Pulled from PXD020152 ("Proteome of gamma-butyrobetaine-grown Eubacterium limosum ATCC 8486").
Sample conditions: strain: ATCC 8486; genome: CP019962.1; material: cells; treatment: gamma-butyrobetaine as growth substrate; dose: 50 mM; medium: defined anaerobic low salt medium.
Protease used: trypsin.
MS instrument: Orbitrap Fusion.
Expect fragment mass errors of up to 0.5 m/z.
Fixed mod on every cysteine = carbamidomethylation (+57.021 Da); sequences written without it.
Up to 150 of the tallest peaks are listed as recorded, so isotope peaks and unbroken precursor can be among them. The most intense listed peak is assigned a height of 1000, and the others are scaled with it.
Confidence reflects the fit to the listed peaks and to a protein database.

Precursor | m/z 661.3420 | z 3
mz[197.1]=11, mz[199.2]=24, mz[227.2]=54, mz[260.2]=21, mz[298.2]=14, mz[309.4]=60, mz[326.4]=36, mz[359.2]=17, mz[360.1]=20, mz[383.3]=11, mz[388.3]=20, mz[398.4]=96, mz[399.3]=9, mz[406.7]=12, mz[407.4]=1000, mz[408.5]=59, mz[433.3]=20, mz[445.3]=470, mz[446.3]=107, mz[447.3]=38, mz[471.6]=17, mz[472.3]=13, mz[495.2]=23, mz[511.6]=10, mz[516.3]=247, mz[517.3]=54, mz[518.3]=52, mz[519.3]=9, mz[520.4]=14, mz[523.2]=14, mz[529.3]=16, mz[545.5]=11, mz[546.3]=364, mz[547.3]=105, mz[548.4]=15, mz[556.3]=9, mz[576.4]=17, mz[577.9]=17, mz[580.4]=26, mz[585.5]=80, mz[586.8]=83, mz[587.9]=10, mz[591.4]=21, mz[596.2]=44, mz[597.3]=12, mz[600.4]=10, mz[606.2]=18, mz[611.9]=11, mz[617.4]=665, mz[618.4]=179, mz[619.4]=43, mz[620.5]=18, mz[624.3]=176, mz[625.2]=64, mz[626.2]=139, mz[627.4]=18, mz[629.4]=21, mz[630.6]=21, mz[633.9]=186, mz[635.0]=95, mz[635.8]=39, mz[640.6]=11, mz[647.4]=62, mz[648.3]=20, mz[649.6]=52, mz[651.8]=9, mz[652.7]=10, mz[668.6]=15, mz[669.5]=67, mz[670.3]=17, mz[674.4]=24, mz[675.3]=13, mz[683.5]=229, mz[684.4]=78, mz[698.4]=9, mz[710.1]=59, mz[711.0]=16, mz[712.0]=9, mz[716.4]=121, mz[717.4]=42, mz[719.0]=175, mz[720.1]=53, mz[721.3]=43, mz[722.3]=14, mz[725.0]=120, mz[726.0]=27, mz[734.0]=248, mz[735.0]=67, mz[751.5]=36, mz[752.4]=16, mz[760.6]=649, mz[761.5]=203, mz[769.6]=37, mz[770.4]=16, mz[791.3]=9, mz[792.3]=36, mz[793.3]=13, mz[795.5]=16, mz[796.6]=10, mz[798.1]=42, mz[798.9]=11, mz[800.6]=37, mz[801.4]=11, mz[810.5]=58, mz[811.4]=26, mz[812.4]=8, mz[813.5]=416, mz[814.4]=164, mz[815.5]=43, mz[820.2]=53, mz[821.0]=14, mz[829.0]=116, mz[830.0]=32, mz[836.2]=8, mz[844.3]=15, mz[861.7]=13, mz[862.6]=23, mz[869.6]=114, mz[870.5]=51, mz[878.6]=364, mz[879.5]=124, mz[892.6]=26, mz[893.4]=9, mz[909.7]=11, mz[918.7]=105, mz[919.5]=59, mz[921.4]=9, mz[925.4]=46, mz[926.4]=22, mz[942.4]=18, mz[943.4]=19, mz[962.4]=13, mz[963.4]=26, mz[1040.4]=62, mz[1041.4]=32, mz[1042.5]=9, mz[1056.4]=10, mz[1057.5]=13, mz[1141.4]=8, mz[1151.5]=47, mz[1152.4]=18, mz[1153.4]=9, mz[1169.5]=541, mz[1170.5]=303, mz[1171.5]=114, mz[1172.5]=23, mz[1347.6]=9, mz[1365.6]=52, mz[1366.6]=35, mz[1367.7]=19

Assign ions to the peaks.
  407.4 y(8)^2
  617.4 y(6)
  760.6 b(14)-18^2
  1169.5 b(10)
  445.3 y(4)
  813.5 y(8)
  546.3 b(5)
  878.6 y(16)^2
  1170.5 b(10) 13C
  734.0 b(13)^2
  516.3 y(5)
  683.5 b(12)^2
  633.9 b(11)^2
  618.4 y(6) 13C
  719.0 y(13)^2
  814.4 y(8) 13C
  716.4 y(7)
  725.0 b(13)-18^2
  829.0 y(15)^2
  869.6 y(16)-18^2
  446.3 y(4) 13C
  918.7 b(17)^2
  547.3 b(5) 13C
  586.8 y(11)^2
  647.4 b(6)
  810.5 b(7)
  227.2 b(2)
  517.3 y(5) 13C
  798.1 b(15)^2
  717.4 y(7) 13C
  769.6 b(14)^2
  800.6 y(14)^2
  326.4 b(3)
  811.4 b(7) 13C
  199.2 a(2)
  260.2 y(2)
  629.4 b(6)-18
  648.3 b(6) 13C

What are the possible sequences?
IIVGYTYDDEPVTAGQLK
Probability correct: 0.99
Alternative assignments: none